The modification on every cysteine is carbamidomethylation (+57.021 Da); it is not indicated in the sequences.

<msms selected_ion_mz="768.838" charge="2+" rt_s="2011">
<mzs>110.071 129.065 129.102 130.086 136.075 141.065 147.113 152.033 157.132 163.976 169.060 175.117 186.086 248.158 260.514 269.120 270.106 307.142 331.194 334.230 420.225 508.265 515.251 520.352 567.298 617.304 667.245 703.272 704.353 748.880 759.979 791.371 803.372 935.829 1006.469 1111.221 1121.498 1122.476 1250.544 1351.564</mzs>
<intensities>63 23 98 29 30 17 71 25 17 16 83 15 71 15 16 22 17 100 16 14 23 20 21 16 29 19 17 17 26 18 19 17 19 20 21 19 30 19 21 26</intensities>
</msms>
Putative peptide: GQTEDTNSHFICK
How sure: very high
Theoretical neutral mass: 1535.6675 Da; Intensity explained: 61%; Bonds covered: 10 of 12; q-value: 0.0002; Organism: Mytilus edulis; Precursor neutral mass: 1535.661 Da
Matched peaks: 110.071 -> imm(H), 129.102 -> y1-H2O, 130.086 -> y1-NH3, 147.113 -> y1, 169.060 -> b2-NH3, 186.086 -> b2, 269.120 -> b3-H2O, 270.106 -> b3-NH3, 307.142 -> y2, 420.225 -> y3, 567.298 -> y4, 704.353 -> y5, 791.371 -> y6, 1006.469 -> y8, 1121.498 -> y9, 1250.544 -> y10

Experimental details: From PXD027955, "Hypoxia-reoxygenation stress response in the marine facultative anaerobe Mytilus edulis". Origin (species): Mytilus edulis. Recorded for this sample: material: digestive gland mitochondria; extract: phosphoprotein enrichment; treatment: hypoxia-reoxygenation (10 min anoxia, 15 min reoxygenation). Peptides were generated by digestion with trypsin. MS used: Q Exactive.